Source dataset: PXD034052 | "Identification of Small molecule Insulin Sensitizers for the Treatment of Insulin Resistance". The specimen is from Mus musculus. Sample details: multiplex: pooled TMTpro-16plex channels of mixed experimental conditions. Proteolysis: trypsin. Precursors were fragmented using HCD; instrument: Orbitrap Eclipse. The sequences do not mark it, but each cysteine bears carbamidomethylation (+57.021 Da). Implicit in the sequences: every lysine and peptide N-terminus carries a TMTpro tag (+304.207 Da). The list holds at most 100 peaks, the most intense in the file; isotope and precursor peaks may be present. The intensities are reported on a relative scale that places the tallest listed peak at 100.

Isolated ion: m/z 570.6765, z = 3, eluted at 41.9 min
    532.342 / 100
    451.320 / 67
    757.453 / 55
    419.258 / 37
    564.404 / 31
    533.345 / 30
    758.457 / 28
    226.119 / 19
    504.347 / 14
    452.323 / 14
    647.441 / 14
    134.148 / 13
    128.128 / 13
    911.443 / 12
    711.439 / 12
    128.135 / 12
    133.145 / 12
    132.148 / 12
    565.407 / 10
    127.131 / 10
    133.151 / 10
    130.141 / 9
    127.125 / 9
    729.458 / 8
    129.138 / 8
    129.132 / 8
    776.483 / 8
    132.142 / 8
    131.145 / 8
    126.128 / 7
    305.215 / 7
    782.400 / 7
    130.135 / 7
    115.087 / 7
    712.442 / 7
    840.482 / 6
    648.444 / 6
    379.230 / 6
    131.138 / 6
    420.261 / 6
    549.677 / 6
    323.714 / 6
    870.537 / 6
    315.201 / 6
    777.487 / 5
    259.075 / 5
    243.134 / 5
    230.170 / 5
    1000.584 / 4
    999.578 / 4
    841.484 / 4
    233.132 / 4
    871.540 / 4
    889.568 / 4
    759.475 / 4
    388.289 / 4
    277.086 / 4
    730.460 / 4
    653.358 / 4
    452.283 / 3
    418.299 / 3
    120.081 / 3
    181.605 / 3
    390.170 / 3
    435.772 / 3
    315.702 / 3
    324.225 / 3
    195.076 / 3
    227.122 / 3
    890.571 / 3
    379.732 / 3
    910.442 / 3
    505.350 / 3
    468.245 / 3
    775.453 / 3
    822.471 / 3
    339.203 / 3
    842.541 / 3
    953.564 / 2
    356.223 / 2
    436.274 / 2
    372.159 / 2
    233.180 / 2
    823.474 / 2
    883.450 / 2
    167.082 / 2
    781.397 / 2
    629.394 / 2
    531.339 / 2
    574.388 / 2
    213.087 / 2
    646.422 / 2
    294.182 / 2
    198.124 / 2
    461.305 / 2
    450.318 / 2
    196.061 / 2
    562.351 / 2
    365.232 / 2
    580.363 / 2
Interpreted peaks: reporter ion (126.128) | reporter ion (127.125) | reporter ion (127.131) | reporter ion (128.128) | reporter ion (128.135) | reporter ion (129.132) | reporter ion (129.138) | reporter ion (130.135) | reporter ion (130.141) | reporter ion (131.138) | reporter ion (131.145) | reporter ion (132.142) | reporter ion (132.148) | reporter ion (133.145) | reporter ion (133.151) | reporter ion (134.148) | internal PQ-CO (198.124) | internal PQ (226.119) | internal PQ isotope (227.122) | internal LE (243.134) | internal EM(+15.99)-H2O (259.075) | internal EM(+15.99) (277.086) | whole tag (305.215) | y3-CH4SO++ (324.225) | internal LPQ (339.203) | y3++ (356.223) | internal LEM(+15.99)-H2O (372.159) | internal LEM(+15.99) (390.170) | b1 (419.258) | b1 isotope (420.261) | y1 (451.320) | internal LPQL (452.283) | y1 isotope (452.323) | internal PQLE (468.245) | a2 (504.347) | a2 isotope (505.350) | b2 (532.342) | b2 isotope (533.345) | y2 (564.404) | y2 isotope (565.407) | b3 (629.394) | y3-CH4SO (647.441) | y3-CH4SO isotope (648.444) | y3 (711.439) | y3 isotope (712.442) | a4 (729.458) | a4 isotope (730.460) | b4 (757.453) | b4 isotope (758.457) | y4-CH4SO (776.483) | y4-CH4SO isotope (777.487) | y4-H2O (822.471) | y4-H2O isotope (823.474) | y4 (840.482) | y4 isotope (841.484) | a5 (842.541) | b5 (870.537) | b5 isotope (871.540) | y5-CH4SO (889.568) | y5-CH4SO isotope (890.571) | y5 (953.564) | b6 (999.578) | b6 isotope (1000.584)
Best match: NLPQLEM(+15.99)LK
Probability: 99%
Runners-up: n/a
Error: +2.0 ppm
Explained intensity: 85%
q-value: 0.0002
Protein: Prefoldin subunit 5 (Pfdn5, Q9WU28)
Residues: 11-19
Organism: Mus musculus
Stretches of unproven order: none